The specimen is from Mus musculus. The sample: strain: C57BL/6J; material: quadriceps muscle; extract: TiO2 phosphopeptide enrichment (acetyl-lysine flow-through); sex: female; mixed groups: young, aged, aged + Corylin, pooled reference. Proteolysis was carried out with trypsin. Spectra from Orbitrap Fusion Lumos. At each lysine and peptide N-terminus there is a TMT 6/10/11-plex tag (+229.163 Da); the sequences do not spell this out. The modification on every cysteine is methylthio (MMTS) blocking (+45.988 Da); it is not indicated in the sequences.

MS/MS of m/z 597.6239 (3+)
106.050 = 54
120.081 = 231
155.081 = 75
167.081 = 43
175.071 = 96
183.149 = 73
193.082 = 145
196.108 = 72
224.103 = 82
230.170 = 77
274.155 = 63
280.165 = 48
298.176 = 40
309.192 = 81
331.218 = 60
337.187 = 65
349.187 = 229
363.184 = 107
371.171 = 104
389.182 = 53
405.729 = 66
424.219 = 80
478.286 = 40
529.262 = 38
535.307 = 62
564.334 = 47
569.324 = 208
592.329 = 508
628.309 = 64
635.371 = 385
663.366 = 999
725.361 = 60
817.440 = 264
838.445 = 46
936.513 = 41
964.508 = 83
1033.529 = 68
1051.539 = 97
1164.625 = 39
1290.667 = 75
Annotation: 106.050 [y1 +S], 193.082 [y2 +S], 331.218 [b1 +T], 478.286 [b2 +F], 535.307 [b3 +G], 592.329 [b4 +G], 663.366 [b5 +A], 817.440 [b7 +PG], 964.508 [b8 +F], 1051.539 [b9 +S], 1164.625 [b10 +L], 175.071 [y2-18], 529.262 [y6-98], 1033.529 [b9-18], 1290.667 [b12-98], 564.334 [a4], 635.371 [a5], 936.513 [a8], 155.081 [PG internal], 280.165 [PLS-18 internal], 298.176 [PLS internal], 389.182 [PGFS internal], 120.081 [Imm-F], 230.170 [cleaved tag]
Peptide matches:
- TFGGAPGFSLGS[Phospho]PLSS, 0.98
Chemical formula: C75[13C]4H121N17[15N]O27P; Share of listed intensity explained: 72%; Backbone bonds with an ion: 11 of 15; Protein match: Desmin (Des, P31001); Position in protein: 17-32; Cleavage: one end was not made by the enzyme; Residues the ladder does not order: P6-G7, G11-L14